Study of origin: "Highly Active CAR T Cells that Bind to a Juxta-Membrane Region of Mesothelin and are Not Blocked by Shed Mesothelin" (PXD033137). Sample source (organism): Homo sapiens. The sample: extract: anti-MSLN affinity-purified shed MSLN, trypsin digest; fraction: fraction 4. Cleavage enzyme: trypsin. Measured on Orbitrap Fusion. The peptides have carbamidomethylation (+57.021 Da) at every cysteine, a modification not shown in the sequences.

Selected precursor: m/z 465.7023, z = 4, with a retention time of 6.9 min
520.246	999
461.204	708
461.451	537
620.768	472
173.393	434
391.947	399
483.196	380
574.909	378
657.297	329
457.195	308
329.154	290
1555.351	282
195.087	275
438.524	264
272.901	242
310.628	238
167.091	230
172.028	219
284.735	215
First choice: HGSGSGHSSSHGQHGSGSGR
Posterior probability: 90%
Elemental formula: C70H106N32O29 | Calculated mass: 1858.7803 Da | Precursor error: -0.1 ppm | Bonds covered: 6 of 19 | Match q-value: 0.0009 | Measured neutral mass: 1858.780 Da
Interpreted peaks:
m/z 167.091: a2
m/z 195.087: b2
m/z 310.628: b7 2+
m/z 329.154: y7 2+
m/z 461.204: precursor-H2O 4+
m/z 461.451: precursor-NH3 4+
m/z 483.196: b6
m/z 520.246: y6
m/z 574.909: y19 3+
m/z 620.768: y13 2+
m/z 657.297: y7